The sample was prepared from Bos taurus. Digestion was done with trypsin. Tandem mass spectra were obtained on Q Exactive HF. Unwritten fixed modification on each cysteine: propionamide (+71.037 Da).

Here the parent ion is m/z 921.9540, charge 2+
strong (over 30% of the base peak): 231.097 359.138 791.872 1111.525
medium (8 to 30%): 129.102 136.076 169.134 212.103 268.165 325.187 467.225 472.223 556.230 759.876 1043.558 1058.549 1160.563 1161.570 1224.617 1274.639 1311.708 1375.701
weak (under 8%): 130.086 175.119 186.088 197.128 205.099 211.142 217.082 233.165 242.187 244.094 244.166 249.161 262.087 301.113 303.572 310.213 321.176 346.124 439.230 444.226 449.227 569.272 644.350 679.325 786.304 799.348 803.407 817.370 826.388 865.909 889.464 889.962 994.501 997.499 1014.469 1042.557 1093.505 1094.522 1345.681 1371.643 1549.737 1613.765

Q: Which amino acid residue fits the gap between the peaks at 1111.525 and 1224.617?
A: They sit 113.092 apart, and that matches leucine or isoleucine (L/I) (residue mass 113.084).

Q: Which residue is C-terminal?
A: Lysine, written K.

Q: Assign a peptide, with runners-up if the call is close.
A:
1. LFPNM(ox)LPSTFETQSSK, 0.99

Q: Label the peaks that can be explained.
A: 321.176 = y3; 679.325 = y6; 826.388 = y7; 1014.469 = y9; 1111.525 = y10; 1224.617 = y11; 1371.643 = y12; 791.872 = y14(2+); 129.102 = y1-H2O; 130.086 = y1-NH3; 1093.505 = y10-H2O; 759.876 = y14-CH4SO(2+); 233.165 = a2; 359.138 = int. PNM(ox); 472.223 = int. PNM(ox)L; 569.272 = int. PNM(ox)LP

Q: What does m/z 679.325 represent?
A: The peak at m/z 679.325 belongs to y6, i.e. the last 6 residues (ETQSSK), charge 1+.